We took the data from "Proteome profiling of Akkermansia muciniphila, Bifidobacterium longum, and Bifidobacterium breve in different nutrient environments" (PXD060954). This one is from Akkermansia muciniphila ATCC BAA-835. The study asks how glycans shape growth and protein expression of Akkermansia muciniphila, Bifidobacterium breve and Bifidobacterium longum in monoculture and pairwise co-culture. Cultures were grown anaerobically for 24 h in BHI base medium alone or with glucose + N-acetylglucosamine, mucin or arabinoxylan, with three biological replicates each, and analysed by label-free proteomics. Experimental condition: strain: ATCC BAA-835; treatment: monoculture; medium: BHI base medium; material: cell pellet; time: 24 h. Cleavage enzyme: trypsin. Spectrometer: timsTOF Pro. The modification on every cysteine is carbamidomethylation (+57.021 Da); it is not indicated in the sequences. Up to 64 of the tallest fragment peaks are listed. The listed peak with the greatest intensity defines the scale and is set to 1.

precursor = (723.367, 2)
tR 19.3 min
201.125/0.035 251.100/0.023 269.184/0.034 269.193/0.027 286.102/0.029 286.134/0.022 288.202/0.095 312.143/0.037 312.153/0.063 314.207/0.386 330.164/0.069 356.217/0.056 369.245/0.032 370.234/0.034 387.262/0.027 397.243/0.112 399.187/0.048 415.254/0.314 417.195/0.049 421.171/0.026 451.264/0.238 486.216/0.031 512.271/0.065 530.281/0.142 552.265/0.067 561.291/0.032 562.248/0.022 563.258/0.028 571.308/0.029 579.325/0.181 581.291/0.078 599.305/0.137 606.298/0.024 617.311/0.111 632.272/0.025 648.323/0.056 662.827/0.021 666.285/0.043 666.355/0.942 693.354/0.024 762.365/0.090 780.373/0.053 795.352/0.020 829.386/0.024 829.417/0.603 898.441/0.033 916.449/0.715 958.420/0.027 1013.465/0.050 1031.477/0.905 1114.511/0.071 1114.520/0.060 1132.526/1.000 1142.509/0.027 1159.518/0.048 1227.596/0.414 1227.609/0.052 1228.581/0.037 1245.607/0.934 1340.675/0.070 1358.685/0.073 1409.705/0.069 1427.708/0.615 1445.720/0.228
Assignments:
- 201.13: b2
- 251.10: internal SY
- 288.20: y2
- 312.15: internal LTD-18
- 314.21: b3
- 330.16: internal LTD
- 387.26: a4
- 397.24: b4-18
- 415.25: b4
- 417.20: internal LTDS
- 451.26: y3
- 512.27: b5-18
- 530.28: b5
- 579.33: y4
- 599.31: b6-18
- 617.31: b6
- 666.36: y5
- 762.37: b7-18
- 780.37: b7
- 829.42: y6
- 898.44: y7-18
- 916.45: y7
- 1013.47: y8-18
- 1031.48: y8
- 1114.52: y9-18
- 1132.53: y9
- 1227.60: y10-18
- 1228.58: y10-17
- 1245.61: y10
- 1340.68: y11-18
- 1358.69: y11
- 1445.72: precursor
Peptide candidates:
  SLLTDSYSQYLR, probability 0.99
Modified residues: none
Chemical formula: C64H100N16O22
Backbone bonds with an ion: 10 of 11
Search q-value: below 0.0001
Source protein: GTPase Der (der, B2UMV5)
Position in protein: 428-439
Order not shown by the fragments: L11-R12